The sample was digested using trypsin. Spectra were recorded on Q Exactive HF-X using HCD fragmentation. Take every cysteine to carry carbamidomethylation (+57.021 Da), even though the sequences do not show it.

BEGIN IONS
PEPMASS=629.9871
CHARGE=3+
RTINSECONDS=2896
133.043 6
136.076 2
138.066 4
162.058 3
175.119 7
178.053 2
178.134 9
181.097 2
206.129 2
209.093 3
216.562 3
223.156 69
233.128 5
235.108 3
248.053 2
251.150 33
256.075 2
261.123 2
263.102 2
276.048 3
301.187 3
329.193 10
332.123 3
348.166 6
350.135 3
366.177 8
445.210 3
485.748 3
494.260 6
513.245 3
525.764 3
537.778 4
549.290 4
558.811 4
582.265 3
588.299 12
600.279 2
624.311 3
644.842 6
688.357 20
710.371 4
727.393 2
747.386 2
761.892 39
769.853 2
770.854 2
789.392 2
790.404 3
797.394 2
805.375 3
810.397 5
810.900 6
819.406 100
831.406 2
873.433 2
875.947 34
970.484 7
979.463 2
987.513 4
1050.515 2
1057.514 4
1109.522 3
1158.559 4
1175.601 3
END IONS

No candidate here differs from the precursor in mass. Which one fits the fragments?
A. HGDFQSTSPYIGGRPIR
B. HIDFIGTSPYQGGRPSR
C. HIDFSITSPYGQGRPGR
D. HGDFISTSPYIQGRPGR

Chosen: C (HIDFSITSPYGQGRPGR).

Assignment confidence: 0.99
Annotation: 819.406 is y15++, 223.156 is a2+, 761.892 is y14++, 875.947 is y16++, 251.150 is b2+, 688.357 is y13++, 588.299 is y11++, 329.193 is y3+, 366.177 is b3+, 175.119 is y1+, 970.484 is y9-NH3+, 494.260 is y9++, 348.166 is b3-H2O+, 810.900 is y15-NH3++, 644.842 is y12++, 233.128 is int. PY-CO, 810.397 is y15-H2O++, 537.778 is y10++, 987.513 is y9+, 710.371 is y7-NH3+, 1057.514 is y10-NH3+, 1158.559 is y11-NH3+, 350.135 is int. DFS, 513.245 is b4+, 332.123 is int. DFS-H2O, 624.311 is precursor-NH3+++, 1175.601 is y11+, 485.748 is y9-NH3++, 235.108 is int. FS, 582.265 is b5-H2O+, 136.076 is immonium Y, 263.102 is int. DF, 600.279 is b5+, 727.393 is y7+, 261.123 is int. PY, 873.433 is y8-NH3+